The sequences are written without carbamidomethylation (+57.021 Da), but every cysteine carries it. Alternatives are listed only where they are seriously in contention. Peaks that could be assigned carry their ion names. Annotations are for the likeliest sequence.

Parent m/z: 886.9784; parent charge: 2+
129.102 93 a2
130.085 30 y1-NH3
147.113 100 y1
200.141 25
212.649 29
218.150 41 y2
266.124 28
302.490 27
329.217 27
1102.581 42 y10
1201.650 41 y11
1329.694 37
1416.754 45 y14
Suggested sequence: VGSLSGAVQTLRDEAAAK
ID confidence: fairly high, 90%
Competing matches: n/a
Theoretical neutral mass: 1771.9428 Da; Matched intensity: 69%; Bond coverage: 5 of 17; Residues the ladder does not order: V1-L4, S5-A7, Q9-A16

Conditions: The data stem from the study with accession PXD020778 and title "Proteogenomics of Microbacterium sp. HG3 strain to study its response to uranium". In terms of species, the sample is from Microbacterium sp. Sample details: strain: HG3. Digestion of the proteins employed trypsin. Instrument of acquisition: Q Exactive HF.